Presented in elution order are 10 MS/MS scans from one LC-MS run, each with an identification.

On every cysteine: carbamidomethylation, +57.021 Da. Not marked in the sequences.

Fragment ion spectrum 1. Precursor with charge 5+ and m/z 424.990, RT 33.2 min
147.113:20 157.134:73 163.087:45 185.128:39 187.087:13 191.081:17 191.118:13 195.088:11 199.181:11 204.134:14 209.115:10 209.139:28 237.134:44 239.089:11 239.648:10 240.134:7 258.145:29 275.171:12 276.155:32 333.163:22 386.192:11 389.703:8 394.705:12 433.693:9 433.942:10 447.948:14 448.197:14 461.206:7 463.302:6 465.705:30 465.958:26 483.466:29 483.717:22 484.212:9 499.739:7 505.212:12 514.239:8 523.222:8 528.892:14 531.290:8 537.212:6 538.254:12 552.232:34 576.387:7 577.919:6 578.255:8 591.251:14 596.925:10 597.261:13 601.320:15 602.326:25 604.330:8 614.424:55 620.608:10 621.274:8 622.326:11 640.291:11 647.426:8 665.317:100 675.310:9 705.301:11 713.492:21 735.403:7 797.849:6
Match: (carb)-FAAGHDAEGSHSHVHFDEK
Conf.: near certain
Explained intensity: 22%
Source protein: Adipose-secreted signaling protein (ADISSP, Q9GZN8)
Labelled peaks:
147.113 20 y1
157.134 73 unknown
163.087 45 a1
185.128 39 unknown
187.087 13 y3-H2O²⁺
191.081 17 b1
191.118 13 unknown
195.088 11 unknown
199.181 11 unknown
204.134 14 unknown
209.115 10 unknown
209.139 28 unknown
237.134 44 unknown
239.089 11 unknown
239.648 10 unknown
240.134 7 unknown
258.145 29 y2-H2O
275.171 12 unknown
276.155 32 y2
333.163 22 unknown
386.192 11 unknown
389.703 8 unknown
394.705 12 unknown
433.693 9 unknown
433.942 10 unknown
447.948 14 unknown
448.197 14 unknown
461.206 7 unknown
463.302 6 unknown
465.705 30 unknown
465.958 26 unknown
483.466 29 unknown
483.717 22 unknown
484.212 9 unknown
499.739 7 y8²⁺
505.212 12 unknown
514.239 8 unknown
523.222 8 unknown
528.892 14 unknown
531.290 8 unknown
537.212 6 unknown
538.254 12 y4
552.232 34 unknown
576.387 7 unknown
577.919 6 y15³⁺
578.255 8 y15³⁺ iso1
591.251 14 unknown
596.925 10 y16³⁺
597.261 13 y16³⁺ iso1
601.320 15 unknown
602.326 25 unknown
604.330 8 unknown
614.424 55 unknown
620.608 10 y17³⁺
621.274 8 unknown
622.326 11 unknown
640.291 11 y11²⁺
647.426 8 unknown
665.317 100 unknown
675.310 9 y5
705.301 11 unknown
713.492 21 unknown
735.403 7 unknown
797.849 6 y14²⁺

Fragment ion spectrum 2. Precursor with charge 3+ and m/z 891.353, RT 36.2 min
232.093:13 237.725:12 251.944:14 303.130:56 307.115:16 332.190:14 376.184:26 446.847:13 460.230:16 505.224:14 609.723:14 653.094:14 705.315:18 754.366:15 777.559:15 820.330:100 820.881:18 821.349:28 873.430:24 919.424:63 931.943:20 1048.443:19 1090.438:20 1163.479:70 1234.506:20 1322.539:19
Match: SSGAPQDSDSSATCSADEVDEAEGGDK
Conf.: very likely
Explained intensity: 53%
Source protein: Nuclear receptor corepressor 2 (NCOR2, Q9Y618)
Labelled peaks:
232.093 13 b3
237.725 12 unknown
251.944 14 unknown
303.130 56 b4
307.115 16 unknown
332.190 14 unknown
376.184 26 y4
446.847 13 unknown
460.230 16 unknown
505.224 14 y5
609.723 14 unknown
653.094 14 unknown
705.315 18 y7
754.366 15 unknown
777.559 15 unknown
820.330 100 y8
820.881 18 unknown
821.349 28 unknown
873.430 24 unknown
919.424 63 unknown
931.943 20 unknown
1048.443 19 y10
1090.438 20 b12
1163.479 70 y11
1234.506 20 y12
1322.539 19 unknown

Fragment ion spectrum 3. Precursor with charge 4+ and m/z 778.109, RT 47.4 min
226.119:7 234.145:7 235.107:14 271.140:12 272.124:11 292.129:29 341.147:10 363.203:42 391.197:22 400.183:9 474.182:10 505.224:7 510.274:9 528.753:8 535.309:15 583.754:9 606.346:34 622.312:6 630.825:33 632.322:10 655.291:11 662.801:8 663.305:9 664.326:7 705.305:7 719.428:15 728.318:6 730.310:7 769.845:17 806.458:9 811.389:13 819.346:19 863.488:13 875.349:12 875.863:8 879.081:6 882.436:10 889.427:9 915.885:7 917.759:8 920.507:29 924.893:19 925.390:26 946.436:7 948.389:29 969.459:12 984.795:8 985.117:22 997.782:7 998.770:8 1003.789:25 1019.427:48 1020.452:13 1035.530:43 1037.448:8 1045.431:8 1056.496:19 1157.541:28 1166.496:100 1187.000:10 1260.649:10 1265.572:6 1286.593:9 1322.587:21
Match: VGDSDGSSNLDGKKEDEDPQDGGSLASTLSK at M+1
Conf.: very likely
Explained intensity: 36%
Source protein: G patch domain-containing protein 8 (GPATCH8, Q9UKJ3)
Labelled peaks:
226.119 7 unknown
234.145 7 y2
235.107 14 unknown
271.140 12 unknown
272.124 11 b3
292.129 29 unknown
341.147 10 b4-H2O
363.203 42 unknown
391.197 22 unknown
400.183 9 int NLDG
474.182 10 b5
505.224 7 unknown
510.274 9 unknown
528.753 8 unknown
535.309 15 y5
583.754 9 unknown
606.346 34 y6
622.312 6 y13-NH3²⁺
630.825 33 y13²⁺
632.322 10 unknown
655.291 11 unknown
662.801 8 unknown
663.305 9 unknown
664.326 7 unknown
705.305 7 unknown
719.428 15 y7
728.318 6 unknown
730.310 7 b21³⁺
769.845 17 unknown
806.458 9 y8
811.389 13 unknown
819.346 19 unknown
863.488 13 y9
875.349 12 unknown
875.863 8 unknown
879.081 6 y26³⁺
882.436 10 unknown
889.427 9 unknown
915.885 7 b18-H2O²⁺
917.759 8 unknown
920.507 29 y10
924.893 19 b18²⁺
925.390 26 b18²⁺ iso1
946.436 7 y28³⁺
948.389 29 unknown
969.459 12 unknown
984.795 8 unknown
985.117 22 unknown
997.782 7 unknown
998.770 8 unknown
1003.789 25 y30³⁺
1019.427 48 unknown
1020.452 13 unknown
1035.530 43 y11
1037.448 8 b20²⁺
1045.431 8 unknown
1056.496 19 unknown
1157.541 28 unknown
1166.496 100 unknown
1187.000 10 b24-NH3²⁺
1260.649 10 y13
1265.572 6 unknown
1286.593 9 unknown
1322.587 21 unknown
Probably mixed in: YAGVFAENAEDADGK, charge 2, m/z 778.84; its peaks: b2 235.107, b3 292.129, b4 391.197, y5 505.224, y7 705.305, y8 819.346, y9 948.389, y10 1019.427, y11 1166.496, y12 1265.572, y13 1322.587

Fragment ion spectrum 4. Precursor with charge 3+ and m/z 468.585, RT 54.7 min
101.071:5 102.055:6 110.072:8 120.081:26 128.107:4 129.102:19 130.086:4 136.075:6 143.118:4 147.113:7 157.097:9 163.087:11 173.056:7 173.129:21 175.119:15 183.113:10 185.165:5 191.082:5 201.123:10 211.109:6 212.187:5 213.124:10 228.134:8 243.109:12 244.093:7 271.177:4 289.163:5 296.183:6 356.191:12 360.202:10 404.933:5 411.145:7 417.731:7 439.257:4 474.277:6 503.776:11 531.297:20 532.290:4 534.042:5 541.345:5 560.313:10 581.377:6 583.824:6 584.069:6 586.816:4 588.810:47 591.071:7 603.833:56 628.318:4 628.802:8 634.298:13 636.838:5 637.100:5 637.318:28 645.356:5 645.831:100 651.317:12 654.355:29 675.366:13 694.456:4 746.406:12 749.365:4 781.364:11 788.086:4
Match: LNDNIRENFLR
Conf.: near certain
Explained intensity: 37%
Source protein: Histone-lysine N-methyltransferase SETD1B (SETD1B, Q9UPS6)
Labelled peaks:
101.071 5 unknown
102.055 6 Imm-E
110.072 8 unknown
120.081 26 Imm-F
128.107 4 unknown
129.102 19 unknown
130.086 4 unknown
136.075 6 unknown
143.118 4 unknown
147.113 7 unknown
157.097 9 unknown
163.087 11 unknown
173.056 7 unknown
173.129 21 unknown
175.119 15 y1
183.113 10 unknown
185.165 5 unknown
191.082 5 unknown
201.123 10 unknown
211.109 6 b2-NH3
212.187 5 unknown
213.124 10 unknown
228.134 8 b2
243.109 12 unknown
244.093 7 unknown
271.177 4 y2-NH3
289.163 5 unknown
296.183 6 unknown
356.191 12 unknown
360.202 10 unknown
404.933 5 unknown
411.145 7 unknown
417.731 7 y6²⁺
439.257 4 unknown
474.277 6 y7²⁺
503.776 11 unknown
531.297 20 y8²⁺
532.290 4 y4-NH3
534.042 5 unknown
541.345 5 unknown
560.313 10 unknown
581.377 6 unknown
583.824 6 unknown
584.069 6 unknown
586.816 4 unknown
588.810 47 y9²⁺
591.071 7 unknown
603.833 56 unknown
628.318 4 unknown
628.802 8 unknown
634.298 13 unknown
636.838 5 unknown
637.100 5 unknown
637.318 28 y10-NH3²⁺
645.356 5 unknown
645.831 100 y10²⁺
651.317 12 unknown
654.355 29 unknown
675.366 13 unknown
694.456 4 unknown
746.406 12 unknown
749.365 4 unknown
781.364 11 unknown
788.086 4 unknown

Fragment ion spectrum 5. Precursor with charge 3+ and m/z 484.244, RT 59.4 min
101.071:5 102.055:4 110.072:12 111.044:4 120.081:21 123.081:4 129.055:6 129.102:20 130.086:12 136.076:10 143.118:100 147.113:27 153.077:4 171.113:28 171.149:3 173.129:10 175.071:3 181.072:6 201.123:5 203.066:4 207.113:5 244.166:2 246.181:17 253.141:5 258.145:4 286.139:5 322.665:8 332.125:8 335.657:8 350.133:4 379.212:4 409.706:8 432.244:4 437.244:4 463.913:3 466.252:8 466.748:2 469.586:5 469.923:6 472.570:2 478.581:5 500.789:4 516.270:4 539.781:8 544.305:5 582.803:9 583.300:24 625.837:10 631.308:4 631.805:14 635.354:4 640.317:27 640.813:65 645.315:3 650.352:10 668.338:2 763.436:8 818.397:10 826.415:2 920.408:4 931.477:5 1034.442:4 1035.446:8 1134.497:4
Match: GLDSFLN(deam)RDGEVK
Conf.: near certain
Explained intensity: 63%
Source protein: Serine/threonine-protein phosphatase 1 regulatory subunit 10 (PPP1R10, Q96QC0)
Labelled peaks:
101.071 5 unknown
102.055 4 Imm-E
110.072 12 unknown
111.044 4 unknown
120.081 21 Imm-F
123.081 4 unknown
129.055 6 unknown
129.102 20 y1-H2O
130.086 12 y1-NH3
136.076 10 unknown
143.118 100 a2
147.113 27 y1
153.077 4 unknown
171.113 28 b2
171.149 3 unknown
173.129 10 unknown
175.071 3 int DS-CO
181.072 6 unknown
201.123 5 unknown
203.066 4 int DS
207.113 5 unknown
244.166 2 unknown
246.181 17 y2
253.141 5 unknown
258.145 4 a3
286.139 5 b3
322.665 8 unknown
332.125 8 int DSF-H2O
335.657 8 unknown
350.133 4 int DSF
379.212 4 unknown
409.706 8 y7²⁺
432.244 4 y4
437.244 4 unknown
463.913 3 unknown
466.252 8 y8²⁺
466.748 2 unknown
469.586 5 unknown
469.923 6 unknown
472.570 2 unknown
478.581 5 unknown
500.789 4 unknown
516.270 4 unknown
539.781 8 y9²⁺
544.305 5 unknown
582.803 9 unknown
583.300 24 y10²⁺
625.837 10 unknown
631.308 4 unknown
631.805 14 y11-H2O²⁺
635.354 4 unknown
640.317 27 unknown
640.813 65 y11²⁺
645.315 3 unknown
650.352 10 unknown
668.338 2 unknown
763.436 8 unknown
818.397 10 y7
826.415 2 unknown
920.408 4 unknown
931.477 5 y8
1034.442 4 unknown
1035.446 8 unknown
1134.497 4 unknown

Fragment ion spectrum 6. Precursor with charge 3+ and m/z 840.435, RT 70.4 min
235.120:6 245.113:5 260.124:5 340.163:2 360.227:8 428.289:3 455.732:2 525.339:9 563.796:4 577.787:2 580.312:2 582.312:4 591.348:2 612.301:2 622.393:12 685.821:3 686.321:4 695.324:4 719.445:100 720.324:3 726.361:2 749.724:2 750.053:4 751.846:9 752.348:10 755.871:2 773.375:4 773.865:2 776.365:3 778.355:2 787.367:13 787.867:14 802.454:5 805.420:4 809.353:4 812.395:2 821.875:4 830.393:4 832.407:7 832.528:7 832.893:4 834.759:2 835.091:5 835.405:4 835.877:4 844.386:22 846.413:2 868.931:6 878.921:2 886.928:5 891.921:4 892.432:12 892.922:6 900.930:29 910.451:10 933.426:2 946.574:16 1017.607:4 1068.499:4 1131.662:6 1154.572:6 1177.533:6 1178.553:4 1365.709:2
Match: HPPHLSGPSPFSM(ox)NANLPPPPALK
Conf.: near certain
Explained intensity: 76%
Source protein: Arginine-glutamic acid dipeptide repeats protein (RERE, Q9P2R6)
Labelled peaks:
235.120 6 b2
245.113 5 unknown
260.124 5 unknown
340.163 2 unknown
360.227 8 y7²⁺
428.289 3 y4
455.732 2 b9²⁺
525.339 9 y5
563.796 4 unknown
577.787 2 b11²⁺
580.312 2 unknown
582.312 4 b5
591.348 2 unknown
612.301 2 b12-H2O²⁺
622.393 12 y6
685.821 3 b13-H2O²⁺
686.321 4 b13-H2O²⁺ iso1
695.324 4 unknown
719.445 100 y7
720.324 3 unknown
726.361 2 b7
749.724 2 unknown
750.053 4 unknown
751.846 9 b14²⁺
752.348 10 b14²⁺ iso1
755.871 2 unknown
773.375 4 unknown
773.865 2 unknown
776.365 3 unknown
778.355 2 b15-H2O²⁺
787.367 13 b15²⁺
787.867 14 b15²⁺ iso1
802.454 5 unknown
805.420 4 y15²⁺
809.353 4 unknown
812.395 2 unknown
821.875 4 unknown
830.393 4 unknown
832.407 7 unknown
832.528 7 y8
832.893 4 unknown
834.759 2 parent-NH3³⁺
835.091 5 parent-NH3³⁺ iso1
835.405 4 unknown
835.877 4 b16-NH3²⁺
844.386 22 b16²⁺
846.413 2 unknown
868.931 6 unknown
878.921 2 unknown
886.928 5 unknown
891.921 4 b17-H2O²⁺
892.432 12 b9-H2O
892.922 6 unknown
900.930 29 b17²⁺
910.451 10 b9
933.426 2 unknown
946.574 16 y9
1017.607 4 y10
1068.499 4 unknown
1131.662 6 y11
1154.572 6 b11
1177.533 6 unknown
1178.553 4 unknown
1365.709 2 y13

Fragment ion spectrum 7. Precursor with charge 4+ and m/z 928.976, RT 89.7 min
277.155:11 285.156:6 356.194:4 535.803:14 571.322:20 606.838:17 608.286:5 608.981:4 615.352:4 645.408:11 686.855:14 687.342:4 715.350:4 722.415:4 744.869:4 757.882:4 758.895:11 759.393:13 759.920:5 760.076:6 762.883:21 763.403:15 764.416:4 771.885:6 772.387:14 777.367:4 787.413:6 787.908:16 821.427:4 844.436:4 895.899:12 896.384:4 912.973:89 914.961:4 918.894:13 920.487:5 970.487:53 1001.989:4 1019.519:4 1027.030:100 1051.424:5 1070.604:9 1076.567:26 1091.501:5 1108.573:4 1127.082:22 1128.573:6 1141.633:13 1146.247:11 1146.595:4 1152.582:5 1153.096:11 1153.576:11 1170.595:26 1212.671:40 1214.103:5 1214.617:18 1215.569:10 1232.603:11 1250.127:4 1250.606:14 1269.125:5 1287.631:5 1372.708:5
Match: LYLVRPEQAAACSTVLDPNVLVTCNRPEQEIR at M+1
Conf.: very likely
Explained intensity: 63%
Source protein: Ephrin-B1 (EFNB1, P98172)
Labelled peaks:
277.155 11 b2
285.156 6 unknown
356.194 4 unknown
535.803 14 b9²⁺
571.322 20 b10²⁺
606.838 17 b11²⁺
608.286 5 unknown
608.981 4 y15³⁺
615.352 4 unknown
645.408 11 b5
686.855 14 b12²⁺
687.342 4 unknown
715.350 4 unknown
722.415 4 unknown
744.869 4 unknown
757.882 4 y12²⁺
758.895 11 unknown
759.393 13 unknown
759.920 5 unknown
760.076 6 unknown
762.883 21 unknown
763.403 15 unknown
764.416 4 unknown
771.885 6 b14-H2O²⁺
772.387 14 b14-NH3²⁺
777.367 4 unknown
787.413 6 unknown
787.908 16 unknown
821.427 4 b15-H2O²⁺
844.436 4 unknown
895.899 12 unknown
896.384 4 unknown
912.973 89 y15²⁺
914.961 4 unknown
918.894 13 unknown
920.487 5 unknown
970.487 53 y16²⁺
1001.989 4 unknown
1019.519 4 unknown
1027.030 100 y17²⁺
1051.424 5 unknown
1070.604 9 b9
1076.567 26 y18²⁺
1091.501 5 unknown
1108.573 4 unknown
1127.082 22 y19²⁺
1128.573 6 unknown
1141.633 13 b10
1146.247 11 unknown
1146.595 4 unknown
1152.582 5 unknown
1153.096 11 unknown
1153.576 11 unknown
1170.595 26 y20²⁺
1212.671 40 b11
1214.103 5 unknown
1214.617 18 unknown
1215.569 10 unknown
1232.603 11 unknown
1250.127 4 unknown
1250.606 14 y21²⁺
1269.125 5 unknown
1287.631 5 unknown
1372.708 5 b12

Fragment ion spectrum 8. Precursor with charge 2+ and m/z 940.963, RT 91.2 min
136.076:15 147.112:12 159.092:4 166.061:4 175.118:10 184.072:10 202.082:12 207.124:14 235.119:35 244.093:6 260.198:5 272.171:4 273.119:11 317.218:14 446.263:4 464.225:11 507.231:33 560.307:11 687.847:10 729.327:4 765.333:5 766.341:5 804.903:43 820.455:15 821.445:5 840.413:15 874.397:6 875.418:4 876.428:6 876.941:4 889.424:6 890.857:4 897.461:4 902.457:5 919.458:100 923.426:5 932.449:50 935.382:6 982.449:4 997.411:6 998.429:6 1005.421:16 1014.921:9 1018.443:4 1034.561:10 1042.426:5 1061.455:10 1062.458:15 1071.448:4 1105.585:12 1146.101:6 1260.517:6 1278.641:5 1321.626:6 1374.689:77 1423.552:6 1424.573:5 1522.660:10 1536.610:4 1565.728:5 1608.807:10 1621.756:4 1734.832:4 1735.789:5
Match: (carb)-SAAPHPGDIGDFINEGLK
Conf.: near certain
Explained intensity: 56%
Source protein: Cadherin-2 (CDH2, P19022)
Labelled peaks:
136.076 15 unknown
147.112 12 y1
159.092 4 unknown
166.061 4 unknown
175.118 10 unknown
184.072 10 b2-H2O
202.082 12 b2
207.124 14 int PH-CO
235.119 35 int PH
244.093 6 int NE
260.198 5 y2
272.171 4 unknown
273.119 11 b3
317.218 14 y3
446.263 4 y4
464.225 11 unknown
507.231 33 b5
560.307 11 y5
687.847 10 y13²⁺
729.327 4 unknown
765.333 5 unknown
766.341 5 unknown
804.903 43 y15²⁺
820.455 15 y7
821.445 5 unknown
840.413 15 y16²⁺
874.397 6 unknown
875.418 4 unknown
876.428 6 unknown
876.941 4 unknown
889.424 6 b9
890.857 4 unknown
897.461 4 unknown
902.457 5 unknown
919.458 100 unknown
923.426 5 unknown
932.449 50 parent-NH3²⁺
935.382 6 unknown
982.449 4 unknown
997.411 6 unknown
998.429 6 unknown
1005.421 16 unknown
1014.921 9 unknown
1018.443 4 unknown
1034.561 10 unknown
1042.426 5 unknown
1061.455 10 b11
1062.458 15 unknown
1071.448 4 unknown
1105.585 12 y10
1146.101 6 unknown
1260.517 6 unknown
1278.641 5 unknown
1321.626 6 b13
1374.689 77 y13
1423.552 6 unknown
1424.573 5 unknown
1522.660 10 unknown
1536.610 4 unknown
1565.728 5 unknown
1608.807 10 y15
1621.756 4 b16
1734.832 4 b17
1735.789 5 unknown

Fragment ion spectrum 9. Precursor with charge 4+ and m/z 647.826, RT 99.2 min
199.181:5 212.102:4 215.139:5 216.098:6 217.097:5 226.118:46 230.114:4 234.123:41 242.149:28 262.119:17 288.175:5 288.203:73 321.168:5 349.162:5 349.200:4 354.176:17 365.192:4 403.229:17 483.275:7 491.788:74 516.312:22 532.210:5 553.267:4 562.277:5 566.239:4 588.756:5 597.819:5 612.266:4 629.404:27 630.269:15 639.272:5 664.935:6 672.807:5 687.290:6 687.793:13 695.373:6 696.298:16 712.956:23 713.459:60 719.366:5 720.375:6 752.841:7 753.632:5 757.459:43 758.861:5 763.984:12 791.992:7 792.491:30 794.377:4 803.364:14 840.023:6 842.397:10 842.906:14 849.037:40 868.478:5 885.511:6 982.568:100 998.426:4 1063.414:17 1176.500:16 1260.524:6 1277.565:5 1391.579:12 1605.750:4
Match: NFYNEHEEITNLTPQQLIDLR at M+1
Conf.: very likely
Explained intensity: 69%
Source protein: ATP-dependent RNA helicase DDX42 (DDX42, Q86XP3)
Labelled peaks:
199.181 5 unknown
212.102 4 unknown
215.139 5 int IT
216.098 6 int TN
217.097 5 unknown
226.118 46 int PQ
230.114 4 unknown
234.123 41 a2
242.149 28 int QL
262.119 17 b2
288.175 5 unknown
288.203 73 y2
321.168 5 unknown
349.162 5 unknown
349.200 4 unknown
354.176 17 int PQQ
365.192 4 unknown
403.229 17 y3
483.275 7 y8-NH3²⁺
491.788 74 y8²⁺
516.312 22 y4
532.210 5 b8²⁺
553.267 4 unknown
562.277 5 unknown
566.239 4 unknown
588.756 5 b9²⁺
597.819 5 unknown
612.266 4 unknown
629.404 27 y5
630.269 15 b10-H2O²⁺
639.272 5 b10²⁺
664.935 6 unknown
672.807 5 unknown
687.290 6 b11-H2O²⁺
687.793 13 b11-NH3²⁺
695.373 6 int PQQLID
696.298 16 b11²⁺
712.956 23 unknown
713.459 60 unknown
719.366 5 unknown
720.375 6 unknown
752.841 7 b12²⁺
753.632 5 unknown
757.459 43 y6
758.861 5 unknown
763.984 12 unknown
791.992 7 unknown
792.491 30 unknown
794.377 4 unknown
803.364 14 b13²⁺
840.023 6 unknown
842.397 10 unknown
842.906 14 unknown
849.037 40 unknown
868.478 5 y7-NH3
885.511 6 y7
982.568 100 y8
998.426 4 unknown
1063.414 17 b8
1176.500 16 b9
1260.524 6 b10-NH3
1277.565 5 b10
1391.579 12 b11
1605.750 4 unknown

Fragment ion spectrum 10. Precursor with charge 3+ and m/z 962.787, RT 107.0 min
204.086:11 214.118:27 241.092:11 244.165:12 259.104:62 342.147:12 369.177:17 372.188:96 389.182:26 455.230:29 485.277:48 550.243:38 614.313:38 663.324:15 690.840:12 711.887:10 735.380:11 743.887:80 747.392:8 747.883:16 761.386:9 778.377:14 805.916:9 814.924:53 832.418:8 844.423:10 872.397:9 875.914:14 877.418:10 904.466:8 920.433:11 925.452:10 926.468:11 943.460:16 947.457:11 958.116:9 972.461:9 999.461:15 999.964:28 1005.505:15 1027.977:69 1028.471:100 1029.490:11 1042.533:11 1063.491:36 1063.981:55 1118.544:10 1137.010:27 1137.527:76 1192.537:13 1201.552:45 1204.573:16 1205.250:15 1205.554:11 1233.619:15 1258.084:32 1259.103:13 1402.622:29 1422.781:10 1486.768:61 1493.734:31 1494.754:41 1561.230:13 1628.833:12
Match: (carb)-GSALLEFAGGTSFGSEHQAAFAGPSGAYR
Conf.: very likely
Explained intensity: 43%
Source protein: Zinc finger protein 316 (ZNF316, A6NFI3)
Labelled peaks:
204.086 11 unknown
214.118 27 unknown
241.092 11 b3-H2O
244.165 12 unknown
259.104 62 b3
342.147 12 unknown
369.177 17 unknown
372.188 96 b4
389.182 26 unknown
455.230 29 unknown
485.277 48 b5
550.243 38 unknown
614.313 38 b6
663.324 15 unknown
690.840 12 unknown
711.887 10 unknown
735.380 11 unknown
743.887 80 unknown
747.392 8 unknown
747.883 16 unknown
761.386 9 b7
778.377 14 y8
805.916 9 unknown
814.924 53 unknown
832.418 8 b8
844.423 10 unknown
872.397 9 unknown
875.914 14 unknown
877.418 10 unknown
904.466 8 unknown
920.433 11 y18²⁺
925.452 10 y9
926.468 11 unknown
943.460 16 unknown
947.457 11 unknown
958.116 9 unknown
972.461 9 b20-H2O²⁺
999.461 15 y20²⁺
999.964 28 y20²⁺ iso1
1005.505 15 unknown
1027.977 69 y21²⁺
1028.471 100 y21²⁺ iso1
1029.490 11 b11-H2O
1042.533 11 unknown
1063.491 36 y22²⁺
1063.981 55 unknown
1118.544 10 unknown
1137.010 27 y23²⁺
1137.527 76 unknown
1192.537 13 y24-H2O²⁺
1201.552 45 y24²⁺
1204.573 16 unknown
1205.250 15 unknown
1205.554 11 unknown
1233.619 15 unknown
1258.084 32 y25²⁺
1259.103 13 unknown
1402.622 29 unknown
1422.781 10 unknown
1486.768 61 unknown
1493.734 31 unknown
1494.754 41 unknown
1561.230 13 unknown
1628.833 12 unknown

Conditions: Biological source: Homo sapiens. Recorded for this sample: strain: U2OS; extract: His10-SUMO-2 conjugate purification (denaturing). Cleavage enzyme: trypsin. The experiment used HCD for fragmentation.